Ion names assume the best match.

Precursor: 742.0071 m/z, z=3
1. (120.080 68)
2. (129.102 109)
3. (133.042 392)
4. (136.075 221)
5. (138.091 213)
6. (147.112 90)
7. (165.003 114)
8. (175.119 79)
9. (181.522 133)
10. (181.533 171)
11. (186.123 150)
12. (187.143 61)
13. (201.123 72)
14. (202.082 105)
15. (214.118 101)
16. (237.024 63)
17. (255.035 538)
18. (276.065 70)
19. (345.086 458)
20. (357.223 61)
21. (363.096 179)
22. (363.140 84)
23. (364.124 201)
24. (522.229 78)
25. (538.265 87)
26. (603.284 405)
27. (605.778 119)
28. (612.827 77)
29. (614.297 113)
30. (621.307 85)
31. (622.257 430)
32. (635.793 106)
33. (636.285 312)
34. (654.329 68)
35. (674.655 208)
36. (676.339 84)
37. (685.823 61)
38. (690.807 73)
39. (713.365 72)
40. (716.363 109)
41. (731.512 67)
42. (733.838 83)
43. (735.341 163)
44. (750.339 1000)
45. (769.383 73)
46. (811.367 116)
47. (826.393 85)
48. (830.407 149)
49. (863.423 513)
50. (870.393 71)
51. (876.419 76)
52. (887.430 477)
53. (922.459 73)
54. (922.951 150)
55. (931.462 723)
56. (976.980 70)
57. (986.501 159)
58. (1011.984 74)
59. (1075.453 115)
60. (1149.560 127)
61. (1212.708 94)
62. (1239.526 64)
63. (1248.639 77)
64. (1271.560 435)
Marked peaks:
129.10	y1-H2O
133.04	imm(C(cam))
136.08	imm(Y)
147.11	y1
345.09	b3-H2O
363.10	b3
603.28	y6
614.30	PLDC(+57.02)K internal
621.31	y17^3+
674.66	y18^3+
713.37	PLDC(+57.02)KV internal
716.36	y7
811.37	b14^2+
826.39	y15^2+
830.41	y8
887.43	y9
922.46	y17-H2O^2+
922.95	y17-NH3^2+
931.46	y17^2+
986.50	y10
1075.45	b9
1149.56	y11
1248.64	y12
Hits:
1. DSC(+57.02)PLDC(+57.02)KVYVGNLGNNGNK [confident]
Molecular formula: C91H146N28O33S2
Theoretical neutral mass: 2223.0049 Da
Precursor mass error: -2.4 ppm
Explained intensity: 42%
Backbone bonds with an ion: 11 of 19
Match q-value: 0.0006
Protein match: Serine/arginine-rich splicing factor 3 (SRSF3, P84103)
Position in protein: 4-23
Residues whose order the peaks leave open: D1-S2, P4-L5, D6-K8, G15-N19

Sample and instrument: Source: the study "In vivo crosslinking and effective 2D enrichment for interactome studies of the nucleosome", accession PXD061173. Taxon: Homo sapiens. The study improves an in vivo crosslinking mass spectrometry workflow using the azide-tagged crosslinker DSBSO, combining affinity enrichment on DBCO magnetic beads with size exclusion chromatography to map protein-protein interactions. Whole K562 cells or their nuclear extracts were crosslinked in replicates, and several SEC fractions per sample were analysed by LC-MS. K562 cells crosslinked with 2 mM DSBSO, FASP LysC/trypsin digestion, DBCO magnetic bead affinity enrichment, SEC fractionation; Aurora 25 cm C18 nanoLC, Orbitrap Eclipse with FAIMS, positive-mode DDA Top10 with stepped HCD. The sample: strain: K562; material: whole cells; treatment: in vivo crosslinking with DSBSO; dose: 2 mM DSBSO; extract: DBCO bead affinity enrichment of crosslinked peptides, size exclusion fractionation; fraction: SEC fraction 10. The proteins had been digested by trypsin. MS instrument: Orbitrap Eclipse | fragmentation: HCD.